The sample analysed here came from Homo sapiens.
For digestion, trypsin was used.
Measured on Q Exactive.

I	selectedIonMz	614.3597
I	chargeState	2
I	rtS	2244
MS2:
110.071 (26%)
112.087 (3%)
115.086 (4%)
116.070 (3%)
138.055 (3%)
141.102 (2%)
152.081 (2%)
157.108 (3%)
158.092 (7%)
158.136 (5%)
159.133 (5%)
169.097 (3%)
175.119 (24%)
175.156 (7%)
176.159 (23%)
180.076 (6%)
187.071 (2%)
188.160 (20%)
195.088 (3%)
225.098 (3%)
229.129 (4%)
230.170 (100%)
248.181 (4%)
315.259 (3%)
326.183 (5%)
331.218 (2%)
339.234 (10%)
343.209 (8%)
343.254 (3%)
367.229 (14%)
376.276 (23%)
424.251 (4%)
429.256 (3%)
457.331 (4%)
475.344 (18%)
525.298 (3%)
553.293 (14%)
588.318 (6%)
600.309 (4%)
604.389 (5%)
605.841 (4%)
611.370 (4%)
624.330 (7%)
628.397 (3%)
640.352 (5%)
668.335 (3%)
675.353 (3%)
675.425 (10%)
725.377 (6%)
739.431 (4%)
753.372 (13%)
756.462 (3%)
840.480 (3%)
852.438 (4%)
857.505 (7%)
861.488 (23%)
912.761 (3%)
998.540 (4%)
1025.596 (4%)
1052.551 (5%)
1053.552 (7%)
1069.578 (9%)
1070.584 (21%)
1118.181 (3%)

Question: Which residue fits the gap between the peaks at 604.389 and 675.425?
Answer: A difference of 71.036 is observed; it matches alanine (A), residue mass 71.037.

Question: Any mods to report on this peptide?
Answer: Yes. Reportable: a TMT 6/10/11-plex tag on the N-terminus, deamidation on Q5 and a TMT 6/10/11-plex tag on K7.

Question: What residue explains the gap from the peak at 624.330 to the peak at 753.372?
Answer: The step is 129.042; glutamine (Q) with deamidation has residue mass 129.043 and matches it.

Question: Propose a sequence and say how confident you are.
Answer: [TMT6plex]-HGEAQ[Deamidated]VK[TMT6plex] (prob. 99%)

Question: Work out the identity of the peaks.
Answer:
H immonium: 110.07
tag ion: 230.17
a_1: 339.23
b_1: 367.23
y_1: 376.28
b_2: 424.25
y_2-H2O: 457.33
y_2: 475.34
a_3: 525.30
b_3: 553.29
y_3: 604.39
p-NH3++: 605.84
b_4: 624.33
y_4: 675.43
a_5: 725.38
b_5: 753.37
b_6: 852.44
y_6: 861.49

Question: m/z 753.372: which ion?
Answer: The peak at m/z 753.372 is b_5: the first 5 residues (HGEAQ), charge 1+.

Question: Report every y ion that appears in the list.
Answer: y1, y2, y3, y4 and y6.

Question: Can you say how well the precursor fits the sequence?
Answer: Expected m/z 614.3585; deviation +1.9 ppm.